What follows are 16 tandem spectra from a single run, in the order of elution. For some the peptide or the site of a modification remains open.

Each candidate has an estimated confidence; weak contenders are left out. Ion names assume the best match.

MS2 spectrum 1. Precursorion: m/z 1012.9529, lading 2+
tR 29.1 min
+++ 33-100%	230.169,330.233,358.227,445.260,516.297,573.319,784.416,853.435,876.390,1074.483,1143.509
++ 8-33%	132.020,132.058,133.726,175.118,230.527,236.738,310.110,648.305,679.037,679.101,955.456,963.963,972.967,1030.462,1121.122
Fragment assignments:
mz,ion
175.118,y1 +R
648.305,y8
876.390,y12
1074.483,y14 +PT
358.227,b1 +[+229.1629]-Q
445.260,b2 +S
516.297,b3 +A
573.319,b4 +G
784.416,b6 +PN
1143.509,y15-H3PO4
853.435,b7-H3PO4
1030.462,b8-H2O
330.233,a1
963.963,p-H3PO4 2+
230.169,tag ion
Leading candidate: [+229.1629]-QSAGPNS[+79.9663]PTGGGGGGGSGGTR (90%)
Explained intensity: 78%; Bond coverage: 9 of 20; Protein's organism: Homo sapiens

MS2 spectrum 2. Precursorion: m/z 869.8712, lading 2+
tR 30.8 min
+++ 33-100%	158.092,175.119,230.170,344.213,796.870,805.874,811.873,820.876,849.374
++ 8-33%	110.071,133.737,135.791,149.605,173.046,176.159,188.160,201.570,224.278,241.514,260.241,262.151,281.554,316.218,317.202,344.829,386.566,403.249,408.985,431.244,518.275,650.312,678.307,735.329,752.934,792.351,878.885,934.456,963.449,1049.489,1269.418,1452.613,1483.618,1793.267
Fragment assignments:
mz,ion
175.119,y1 +R
262.151,y2 +S
344.213,b1 +[+229.1629]-N
431.244,b2 +S
518.275,b3 +S
678.307,b4 +C[+57.0215]
735.329,b5 +G
792.351,b6 +G
849.374,b7 +G
1049.489,b9 +IS
158.092,y1-NH3
963.449,y11-H3PO4
316.218,a1
403.249,a2
650.312,a4
820.876,p-H3PO4 2+
230.170,tag ion
Leading candidate: [+229.1629]-NSSC[+57.0215]GGGISSS[+79.9663]SSSR (30%) or [+229.1629]-NSSC[+57.0215]GGGISSSSS[+79.9663]SR (25%) or [+229.1629]-NSSC[+57.0215]GGGISSSS[+79.9663]SSR (15%) or [+229.1629]-NSSC[+57.0215]GGGISS[+79.9663]SSSSR (15%)
The peaks do not settle the modification site.
Protein's organism: Homo sapiens

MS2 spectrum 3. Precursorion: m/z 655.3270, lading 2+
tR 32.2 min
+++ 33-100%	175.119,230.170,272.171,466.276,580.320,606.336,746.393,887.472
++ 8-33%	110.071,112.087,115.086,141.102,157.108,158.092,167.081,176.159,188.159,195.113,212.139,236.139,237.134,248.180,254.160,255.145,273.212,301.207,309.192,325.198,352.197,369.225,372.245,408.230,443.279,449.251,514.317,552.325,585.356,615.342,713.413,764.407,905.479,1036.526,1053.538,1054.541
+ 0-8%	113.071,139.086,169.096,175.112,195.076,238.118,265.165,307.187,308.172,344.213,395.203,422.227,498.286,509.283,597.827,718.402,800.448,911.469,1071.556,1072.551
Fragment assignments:
mz,ion
175.119,y1 +R
272.171,y2 +P
301.207,b1 +[+229.1629]-A
372.245,b2 +A
443.279,b3 +A
514.317,b4 +A
585.356,b5 +A
713.413,b7 +AG
800.448,b8 +S
157.108,y1-H2O
158.092,y1-NH3
254.160,y2-H2O
255.145,y2-NH3
911.469,y11-H3PO4
273.212,a1
606.336,p-H3PO4 2+
112.087,immonium R-NH3
230.170,tag ion
Leading candidate: [+229.1629]-AAAAAAGSGT[+79.9663]PR (98%)
Explained intensity: 35%; Bond coverage: 9 of 11; Protein's organism: Homo sapiens

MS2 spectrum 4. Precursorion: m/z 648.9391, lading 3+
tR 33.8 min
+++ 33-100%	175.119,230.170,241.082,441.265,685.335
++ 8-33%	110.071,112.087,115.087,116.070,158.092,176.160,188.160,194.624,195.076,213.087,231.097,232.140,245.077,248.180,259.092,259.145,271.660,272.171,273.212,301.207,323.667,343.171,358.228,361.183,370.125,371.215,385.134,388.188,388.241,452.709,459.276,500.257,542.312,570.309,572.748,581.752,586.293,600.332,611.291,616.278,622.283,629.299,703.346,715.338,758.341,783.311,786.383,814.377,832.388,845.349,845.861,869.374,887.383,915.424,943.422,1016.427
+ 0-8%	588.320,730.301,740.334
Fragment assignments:
mz,ion
175.119,y1 +R
388.241,y3 +GR
194.624,y3 2+
259.145,y4 2+ +E
323.667,y5 2+ +E
388.188,y6 2+ +E
452.709,y7 2+ +E
581.752,y9 2+ +EE
301.207,b1 +[+229.1629]-A
358.228,b2 +G
783.311,b5 +T[+79.9663]ED
158.092,y1-NH3
371.215,y3-NH3
500.257,y4-NH3
629.299,y5-NH3
758.341,y6-NH3
887.383,y7-NH3
1016.427,y8-NH3
572.748,y9-H2O 2+
441.265,b3-H3PO4
570.309,b4-H3PO4
685.335,b5-H3PO4
814.377,b6-H3PO4
943.422,b7-H3PO4
273.212,a1
616.278,p-H3PO4 3+
231.097,internal-EE-CO
241.082,internal-EE-H2O
245.077,internal-ED
259.092,internal-EE
343.171,internal-EGR
112.087,immonium R-NH3
230.170,tag ion
Leading candidate: [+229.1629]-AGT[+79.9663]EDEEEEEEGRR (99%)
Explained intensity: 69%; Bond coverage: 9 of 13; Protein's organism: Homo sapiens

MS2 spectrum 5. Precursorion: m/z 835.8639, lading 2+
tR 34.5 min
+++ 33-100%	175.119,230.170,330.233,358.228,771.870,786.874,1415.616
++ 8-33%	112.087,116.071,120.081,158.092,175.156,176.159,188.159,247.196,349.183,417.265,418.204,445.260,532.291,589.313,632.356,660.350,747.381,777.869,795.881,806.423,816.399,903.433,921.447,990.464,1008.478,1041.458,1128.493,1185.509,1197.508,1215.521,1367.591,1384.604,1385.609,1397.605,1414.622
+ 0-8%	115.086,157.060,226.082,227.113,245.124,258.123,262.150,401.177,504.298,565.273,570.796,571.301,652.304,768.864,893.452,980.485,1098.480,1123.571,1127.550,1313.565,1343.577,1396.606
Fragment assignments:
mz,ion
175.119,y1 +R
262.150,y2 +S
349.183,y3 +S
358.228,b1 +[+229.1629]-Q
445.260,b2 +S
532.291,b3 +S
589.313,b4 +G
660.350,b5 +A
747.381,b6 +S
921.447,b8 +SS
1008.478,b9 +S
158.092,y1-NH3
245.124,y2-NH3
418.204,y4-H3PO4
565.273,y5-H3PO4
652.304,y6-H3PO4
1041.458,y11-H3PO4
1128.493,y12-H3PO4
1215.521,y13-H3PO4
571.301,b4-H2O
816.399,b7-H2O
903.433,b8-H2O
990.464,b9-H2O
330.233,a1
417.265,a2
504.298,a3
632.356,a5
893.452,a8
980.485,a9
786.874,p-H3PO4 2+
112.087,immonium R-NH3
120.081,immonium F
230.170,tag ion
Leading candidate: [+229.1629]-QSSGASSSSFS[+79.9663]SSR (95%) or [+229.1629]-QSSGASSSSFSS[+79.9663]SR (5%)
The peaks do not settle the modification site.
Explained intensity: 62%; Bond coverage: 11 of 13; Protein's organism: Homo sapiens

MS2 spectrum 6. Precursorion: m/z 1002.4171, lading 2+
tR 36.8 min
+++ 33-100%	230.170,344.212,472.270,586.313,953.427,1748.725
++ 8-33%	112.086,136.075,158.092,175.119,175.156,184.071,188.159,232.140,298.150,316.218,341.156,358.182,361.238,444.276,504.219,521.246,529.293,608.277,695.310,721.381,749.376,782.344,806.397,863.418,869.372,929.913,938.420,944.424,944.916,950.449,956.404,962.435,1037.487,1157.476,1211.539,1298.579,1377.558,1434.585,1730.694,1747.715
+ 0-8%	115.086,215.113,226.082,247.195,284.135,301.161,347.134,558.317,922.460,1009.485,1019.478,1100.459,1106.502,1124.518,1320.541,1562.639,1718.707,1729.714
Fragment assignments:
mz,ion
175.119,y1 +R
232.140,y2 +G
344.212,b1 +[+229.1629]-N
472.270,b2 +Q
529.293,b3 +G
586.313,b4 +G
749.376,b5 +Y
806.397,b6 +G
863.418,b7 +G
950.449,b8 +S
1037.487,b9 +S
1124.518,b10 +S
1211.539,b11 +S
1298.579,b12 +S
158.092,y1-NH3
215.113,y2-NH3
301.161,y3-H3PO4
358.182,y4-H3PO4
521.246,y5-H3PO4
608.277,y6-H3PO4
695.310,y7-H3PO4
782.344,y8-H3PO4
869.372,y9-H3PO4
956.404,y10-H3PO4
1100.459,y12-H3PO4
1157.476,y13-H3PO4
1320.541,y14-H3PO4
1377.558,y15-H3PO4
1434.585,y16-H3PO4
1562.639,y17-H3PO4
1019.478,b9-H2O
1106.502,b10-H2O
316.218,a1
444.276,a2
558.317,a4
721.381,a5
922.460,a8
1009.485,a9
953.427,p-H3PO4 2+
112.086,immonium R-NH3
136.075,immonium Y
230.170,tag ion
Leading candidate: [+229.1629]-NQGGYGGSSSSSSYGS[+79.9663]GR (99%)
Explained intensity: 76%; Bond coverage: 14 of 17

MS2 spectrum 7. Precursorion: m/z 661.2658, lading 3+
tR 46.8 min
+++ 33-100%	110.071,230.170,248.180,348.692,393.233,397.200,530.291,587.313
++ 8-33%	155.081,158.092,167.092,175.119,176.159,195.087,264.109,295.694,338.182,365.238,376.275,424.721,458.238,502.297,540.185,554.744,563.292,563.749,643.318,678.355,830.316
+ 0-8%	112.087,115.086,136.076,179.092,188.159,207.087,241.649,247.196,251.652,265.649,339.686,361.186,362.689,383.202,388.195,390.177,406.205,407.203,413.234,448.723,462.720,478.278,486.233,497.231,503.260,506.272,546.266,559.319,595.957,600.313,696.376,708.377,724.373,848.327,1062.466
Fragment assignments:
mz,ion
175.119,y1 +R
338.182,y2 +Y
393.233,b1 +[+229.1629]-Y
530.291,b2 +H
265.649,b2 2+
587.313,b3 +G
724.373,b4 +H
362.689,b4 2+
158.092,y1-NH3
407.203,y3-H3PO4
506.272,y4-H3PO4
563.292,y5-H3PO4
497.231,y9-H3PO4 2+
397.200,b5-H3PO4 2+
462.720,b6-H3PO4 2+
563.749,b8-H3PO4 2+
365.238,a1
502.297,a2
559.319,a3
696.376,a4
155.081,internal-PG
167.092,internal-HG-CO
195.087,internal-HG
110.071,immonium H
112.087,immonium R-NH3
136.076,immonium Y
230.170,tag ion
Leading candidate: [+229.1629]-YHGHS[+79.9663]MSDPGVS[+79.9663]YR (95%) or [+229.1629]-YHGHSMS[+79.9663]DPGVS[+79.9663]YR (5%)
The peaks do not settle the modification site.
Explained intensity: 61%; Bond coverage: 6 of 13

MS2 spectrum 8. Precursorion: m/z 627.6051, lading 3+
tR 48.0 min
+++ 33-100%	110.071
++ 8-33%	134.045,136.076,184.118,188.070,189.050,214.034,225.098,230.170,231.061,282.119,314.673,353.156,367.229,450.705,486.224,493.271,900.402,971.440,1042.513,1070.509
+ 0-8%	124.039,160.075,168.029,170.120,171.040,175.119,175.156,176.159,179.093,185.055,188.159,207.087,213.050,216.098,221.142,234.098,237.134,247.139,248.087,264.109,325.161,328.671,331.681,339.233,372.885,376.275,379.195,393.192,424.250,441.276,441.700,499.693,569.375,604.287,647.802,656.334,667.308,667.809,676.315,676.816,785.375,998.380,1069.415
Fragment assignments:
mz,ion
134.045,y1 +D
248.087,y2 +N
367.229,b1 +[+229.1629]-H
184.118,b1 2+
424.250,b2 +G
998.380,b6
499.693,b6 2+
1069.415,b7 +A
231.061,y2-NH3
493.271,b3-H3PO4
247.139,b3-H3PO4 2+
656.334,b4-H3PO4
328.671,b4-H3PO4 2+
785.375,b5-H3PO4
393.192,b5-H3PO4 2+
900.402,b6-H3PO4
450.705,b6-H3PO4 2+
971.440,b7-H3PO4
486.224,b7-H3PO4 2+
1070.509,b8-H3PO4
604.287,b9-H3PO4 2+
647.802,b10-H3PO4 2+
676.315,b11-H3PO4 2+
339.233,a1
207.087,internal-HS-H2O
216.098,internal-SGA
225.098,internal-HS
237.134,internal-VH
264.109,internal-HSG-H2O
282.119,internal-HSG
353.156,internal-HSGA
110.071,immonium H
136.076,immonium Y
230.170,tag ion
676.816,b11-H3PO4 2+ M+1
Leading candidate: [+229.1629]-HGS[+79.9663]YEDAVHSGALND (99%)
Explained intensity: 70%; Bond coverage: 6 of 14; Protein's organism: Homo sapiens

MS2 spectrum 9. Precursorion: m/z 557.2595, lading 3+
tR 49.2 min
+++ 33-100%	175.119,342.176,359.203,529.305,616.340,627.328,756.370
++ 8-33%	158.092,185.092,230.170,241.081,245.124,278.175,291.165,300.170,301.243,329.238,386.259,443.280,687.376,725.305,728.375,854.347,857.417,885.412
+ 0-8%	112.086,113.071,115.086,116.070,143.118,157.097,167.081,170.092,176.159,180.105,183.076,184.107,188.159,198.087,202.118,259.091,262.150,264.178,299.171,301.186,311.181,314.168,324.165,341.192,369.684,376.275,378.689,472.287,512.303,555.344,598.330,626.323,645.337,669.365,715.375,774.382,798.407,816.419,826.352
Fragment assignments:
mz,ion
175.119,y1 +R
262.150,y2 +S
359.203,y3 +P
180.105,y3 2+
472.287,y4 +I
529.305,y5 +G
616.340,y6 +S
687.376,y7 +A
816.419,y8 +E
329.238,b1 +[+229.1629]-V
386.259,b2 +G
443.280,b3 +G
725.305,b5 +S[+79.9663]D
854.347,b6 +E
158.092,y1-NH3
245.124,y2-NH3
341.192,y3-H2O
342.176,y3-NH3
598.330,y6-H2O
669.365,y7-H2O
798.407,y8-H2O
512.303,b4-H3PO4
627.328,b5-H3PO4
756.370,b6-H3PO4
885.412,b7-H3PO4
301.243,a1
826.352,a6
157.097,internal-PS-CO
167.081,internal-PS-H2O
185.092,internal-PS
241.081,internal-EE-H2O
259.091,internal-EE
112.086,immonium R-NH3
230.170,tag ion
Leading candidate: [+229.1629]-VGGS[+79.9663]DEEASGIPSR (99%)
Explained intensity: 78%; Bond coverage: 12 of 13; Protein's organism: Homo sapiens

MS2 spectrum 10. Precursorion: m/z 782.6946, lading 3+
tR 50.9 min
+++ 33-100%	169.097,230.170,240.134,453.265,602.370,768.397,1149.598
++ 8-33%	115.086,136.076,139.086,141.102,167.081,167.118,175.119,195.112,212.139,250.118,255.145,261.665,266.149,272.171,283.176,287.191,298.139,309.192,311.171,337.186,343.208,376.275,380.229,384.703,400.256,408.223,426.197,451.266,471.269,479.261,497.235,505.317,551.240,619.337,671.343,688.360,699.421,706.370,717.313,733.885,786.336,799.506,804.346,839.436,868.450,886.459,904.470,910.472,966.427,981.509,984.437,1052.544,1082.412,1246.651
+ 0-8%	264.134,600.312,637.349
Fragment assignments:
mz,ion
175.119,y1 +R
272.171,y2 +P
343.208,y3 +A
471.269,y4 +Q
600.312,y5 +E
671.343,y6 +A
768.397,y7 +P
384.703,y7 2+
839.436,y8 +A
910.472,y9 +A
981.509,y10 +A
1052.544,y11 +A
1149.598,y12 +P
1246.651,y13 +P
287.191,b1 +[+229.1629]-G
551.240,b3 +PS[+79.9663]
255.145,y2-NH3
453.265,b3-H3PO4
637.349,b5-H3PO4
717.313,b5-H2O
804.346,b6-H3PO4
1082.412,b8-H2O
141.102,internal-PA-CO
167.118,internal-PP-CO
169.097,internal-PA
195.112,internal-PP
240.134,internal-PAA
266.149,internal-PPA
298.139,internal-PAE
311.171,internal-PAAA
337.186,internal-PPAA
408.223,internal-PPAAA
426.197,internal-PAEQ
479.261,internal-PPAAAA
497.235,internal-PAEQA
230.170,tag ion
Leading candidate: [+229.1629]-GPS[+79.9663]PSS[+79.9663]PTPPAAAAPAEQAPR (90%)
Explained intensity: 69%; Bond coverage: 15 of 20; Protein's organism: Homo sapiens

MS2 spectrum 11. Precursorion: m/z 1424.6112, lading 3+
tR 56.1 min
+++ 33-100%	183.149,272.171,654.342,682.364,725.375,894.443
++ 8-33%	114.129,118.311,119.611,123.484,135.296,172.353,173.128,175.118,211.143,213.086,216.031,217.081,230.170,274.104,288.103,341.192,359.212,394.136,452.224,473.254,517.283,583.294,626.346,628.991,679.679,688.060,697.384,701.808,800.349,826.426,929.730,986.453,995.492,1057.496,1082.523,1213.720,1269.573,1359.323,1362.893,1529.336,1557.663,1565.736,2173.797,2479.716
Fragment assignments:
mz,ion
175.118,y1 +R
272.171,y2 +P
359.212,b1 +[+229.1629]-E
517.283,b3 +GT
654.342,b4 +H
725.375,b5 +A
826.426,b6 +T
986.453,b7 +C[+57.0215]
1057.496,b8 +A
701.808,b11 2+ +SEE
341.192,y3-H3PO4
583.294,y5-H3PO4
682.364,y6-H3PO4
894.443,y8-H3PO4
995.492,y9-H3PO4
1082.523,y10-H3PO4
1565.736,y15-H3PO4
800.349,b14-H2O 2+
626.346,a4
697.384,a5
183.149,internal-PL-CO
211.143,internal-PL
213.086,internal-PD
217.081,internal-SE
274.104,internal-ESG
230.170,tag ion
Leading candidate: [+229.1629]-EGTHATC[+57.0215]ASEEGGTESSESGSSLQPLSADSTPDVNQS[+79.9663]PR (90%)
Explained intensity: 72%; Bond coverage: 10 of 38; Protein's organism: Homo sapiens

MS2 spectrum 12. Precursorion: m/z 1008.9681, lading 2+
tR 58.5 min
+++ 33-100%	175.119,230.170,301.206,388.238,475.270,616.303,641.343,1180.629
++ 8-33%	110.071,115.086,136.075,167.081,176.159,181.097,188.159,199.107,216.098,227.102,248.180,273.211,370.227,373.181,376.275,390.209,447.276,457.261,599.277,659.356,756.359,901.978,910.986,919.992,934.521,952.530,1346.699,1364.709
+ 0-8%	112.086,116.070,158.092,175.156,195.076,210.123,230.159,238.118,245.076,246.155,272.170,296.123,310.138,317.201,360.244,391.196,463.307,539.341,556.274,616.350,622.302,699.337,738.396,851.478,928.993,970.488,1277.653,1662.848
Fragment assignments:
mz,ion
175.119,y1 +R
390.209,y3 +SQ
616.303,y5 +PE
301.206,b1 +[+229.1629]-A
388.238,b2 +S
475.270,b3 +S
158.092,y1-NH3
373.181,y3-NH3
599.277,y5-NH3
699.337,y6-H3PO4
756.359,y7-H3PO4
970.488,y9-H3PO4
1180.629,y11-H3PO4
370.227,b2-H2O
457.261,b3-H2O
641.343,b5-H3PO4
738.396,b6-H3PO4
851.478,b7-H3PO4
952.530,b8-H3PO4
273.211,a1
360.244,a2
447.276,a3
199.107,internal-PE-CO
216.098,internal-SQ
227.102,internal-PE
112.086,immonium R-NH3
230.170,tag ion
Leading candidate: [+229.1629]-ASSPS[+79.9663]PLTIGT[+79.9663]PESQR (90%) or [+229.1629]-ASS[+79.9663]PSPLTIGT[+79.9663]PESQR (5%)
The peaks do not settle the modification site.
Explained intensity: 65%; Bond coverage: 6 of 15; Protein's organism: Homo sapiens

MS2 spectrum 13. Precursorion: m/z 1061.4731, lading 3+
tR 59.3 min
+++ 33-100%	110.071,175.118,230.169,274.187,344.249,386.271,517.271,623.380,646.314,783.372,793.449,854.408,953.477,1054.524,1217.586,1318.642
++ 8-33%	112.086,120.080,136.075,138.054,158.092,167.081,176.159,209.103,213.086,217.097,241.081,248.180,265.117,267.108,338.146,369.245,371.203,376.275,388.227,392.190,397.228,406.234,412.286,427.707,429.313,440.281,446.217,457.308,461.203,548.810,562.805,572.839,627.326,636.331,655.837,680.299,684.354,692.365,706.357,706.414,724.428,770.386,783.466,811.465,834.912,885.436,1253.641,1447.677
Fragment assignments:
mz,ion
175.118,y1 +R
274.187,y2 +V
388.227,y3 +N
517.271,y4 +E
646.314,y5 +E
783.372,y6 +H
392.190,y6 2+
854.408,y7 +A
427.707,y7 2+
953.477,y8 +V
1054.524,y9 +T
1217.586,y10 +Y
1318.642,y11 +T
1447.677,y12 +E
386.271,b1 +[+229.1629]-R
457.308,b2 +A
158.092,y1-NH3
371.203,y3-NH3
440.281,b2-NH3
623.380,b4-H2O
724.428,b5-H2O
811.465,b6-H3PO4
406.234,b6-H3PO4 2+
446.217,b6-H2O 2+
636.331,b10-H3PO4 2+
429.313,a2
209.103,internal-AH
265.117,internal-TY
267.108,internal-HE
338.146,internal-AHE
461.203,internal-PSFE
110.071,immonium H
112.086,immonium R-NH3
120.080,immonium F
136.075,immonium Y
230.169,tag ion
Leading candidate: [+229.1629]-RAPSTS[+79.9663]PSFEGT[+79.9663]QETYTVAHEENVR (40%) or [+229.1629]-RAPS[+79.9663]TSPSFEGT[+79.9663]QETYTVAHEENVR (25%) or [+229.1629]-RAPST[+79.9663]SPSFEGT[+79.9663]QETYTVAHEENVR (10%) or [+229.1629]-RAPSTS[+79.9663]PS[+79.9663]FEGTQETYTVAHEENVR (5%)
The peaks do not settle the modification site.
Protein's organism: Homo sapiens

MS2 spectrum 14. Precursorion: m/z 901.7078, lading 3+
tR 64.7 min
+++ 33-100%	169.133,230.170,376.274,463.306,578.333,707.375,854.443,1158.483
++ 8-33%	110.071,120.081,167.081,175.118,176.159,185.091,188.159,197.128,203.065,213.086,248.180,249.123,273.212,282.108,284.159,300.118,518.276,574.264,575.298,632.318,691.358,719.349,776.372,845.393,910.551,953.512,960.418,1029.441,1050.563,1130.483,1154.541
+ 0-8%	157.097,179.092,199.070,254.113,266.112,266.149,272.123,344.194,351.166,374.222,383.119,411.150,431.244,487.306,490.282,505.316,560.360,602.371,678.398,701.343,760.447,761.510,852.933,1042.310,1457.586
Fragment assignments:
mz,ion
376.274,y1 +K[+229.1629]
463.306,y2 +S
578.333,y3 +D
707.375,y4 +E
854.443,y5 +F
953.512,y6 +V
1050.563,y7 +P
374.222,b2 +[+229.1629]-GS
431.244,b3 +G
518.276,b4 +S
575.298,b5 +G
632.318,b6 +G
719.349,b7 +S
776.372,b8 +G
701.343,b7-H2O
845.393,b9-H3PO4
960.418,b10-H3PO4
490.282,a4
691.358,a7
169.133,internal-PV-CO
185.091,internal-PD-CO
197.128,internal-PV
203.065,internal-DS
213.086,internal-PD
344.194,internal-PVF
120.081,immonium F
230.170,tag ion
Leading candidate: [+229.1629]-GSGSGGSGS[+79.9663]DSEPDS[+79.9663]PVFEDSK[+229.1629] (60%) or [+229.1629]-GSGSGGSGS[+79.9663]DS[+79.9663]EPDSPVFEDSK[+229.1629] (20%) or [+229.1629]-GSGSGGSGSDS[+79.9663]EPDS[+79.9663]PVFEDSK[+229.1629] (20%)
The peaks do not settle the modification site.
Protein's organism: Homo sapiens

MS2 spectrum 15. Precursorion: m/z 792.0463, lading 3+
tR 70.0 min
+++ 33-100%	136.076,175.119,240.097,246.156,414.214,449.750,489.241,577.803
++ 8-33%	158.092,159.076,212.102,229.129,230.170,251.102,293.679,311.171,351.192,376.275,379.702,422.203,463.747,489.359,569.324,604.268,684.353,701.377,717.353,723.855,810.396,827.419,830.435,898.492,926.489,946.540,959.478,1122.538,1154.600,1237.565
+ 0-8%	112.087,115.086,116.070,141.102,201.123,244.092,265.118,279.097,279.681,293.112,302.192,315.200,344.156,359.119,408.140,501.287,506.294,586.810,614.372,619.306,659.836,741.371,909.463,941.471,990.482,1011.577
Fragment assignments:
mz,ion
175.119,y1 +R
246.156,y2 +A
489.241,y4 +QD
604.268,y5 +D
717.353,y6 +I
830.435,y7 +L
959.478,y8 +E
1122.538,y9 +Y
1237.565,y10 +D
293.679,b3 2+ +[+229.1629]-RAE
701.377,b4 +D
351.192,b4 2+
379.702,b5 2+ +G
158.092,y1-NH3
229.129,y2-NH3
344.156,y3-NH3
941.471,y8-H2O
569.324,b3-NH3
684.353,b4-NH3
741.371,b5-NH3
827.419,b6-H3PO4
414.214,b6-H3PO4 2+
926.489,b7-H3PO4
463.747,b7-H3PO4 2+
1154.600,b9-H3PO4
577.803,b9-H3PO4 2+
723.855,b11-H3PO4 2+
244.092,internal-DQ
251.102,internal-DY-CO
265.118,internal-YE-CO
279.097,internal-DY
293.112,internal-YE
359.119,internal-DQD
408.140,internal-DYE
112.087,immonium R-NH3
136.076,immonium Y
230.170,tag ion
Leading candidate: [+229.1629]-RAEDGS[+79.9663]VIDYELIDQDAR (99%)
Explained intensity: 70%; Bond coverage: 12 of 17; Protein's organism: Homo sapiens

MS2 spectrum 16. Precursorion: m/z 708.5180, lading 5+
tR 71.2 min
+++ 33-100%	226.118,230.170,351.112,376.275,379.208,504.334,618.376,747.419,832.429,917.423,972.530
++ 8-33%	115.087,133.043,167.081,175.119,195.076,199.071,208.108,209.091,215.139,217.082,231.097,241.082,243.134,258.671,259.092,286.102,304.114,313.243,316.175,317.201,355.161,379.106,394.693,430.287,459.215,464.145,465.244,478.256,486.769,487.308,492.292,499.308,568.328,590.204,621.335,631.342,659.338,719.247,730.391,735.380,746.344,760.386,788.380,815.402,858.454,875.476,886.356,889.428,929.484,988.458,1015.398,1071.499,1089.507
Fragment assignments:
mz,ion
376.275,y1 +K[+229.1629]
504.334,y2 +Q
618.376,y3 +N
747.419,y4 +E
875.476,y5 +Q
972.530,y6 +P
486.769,y6 2+
317.201,b1 +[+229.1629]-S
430.287,b2 +I
886.356,b5 +S[+79.9663]C[+57.0215]E
1015.398,b6 +E
487.308,y2-NH3
730.391,y4-NH3
858.454,y5-NH3
478.256,y6-NH3 2+
499.308,b3-H3PO4
659.338,b4-H3PO4
788.380,b5-H3PO4
917.423,b6-H3PO4
988.458,b7-H3PO4
1089.507,b8-H3PO4
286.102,internal-SDT-H2O
304.114,internal-SDT
355.161,internal-EPQ
464.145,internal-TC[+57.0215]SD
133.043,immonium C(cam)
230.170,tag ion
Leading candidate: [+229.1629]-SIS[+79.9663]C[+57.0215]EEATC[+57.0215]SDTSESILEEEPQENQK[+229.1629] (99%)
Explained intensity: 45%; Bond coverage: 10 of 25; Protein's organism: Homo sapiens

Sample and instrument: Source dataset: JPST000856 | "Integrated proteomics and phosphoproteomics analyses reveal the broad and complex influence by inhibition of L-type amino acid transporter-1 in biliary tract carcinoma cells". The sample was sourced from Homo sapiens. The sample: strain: KKU-100; material: biliary tract cancer cells; extract: IMAC phosphopeptide enrichment. The digest was prepared with trypsin. Run on Q Exactive.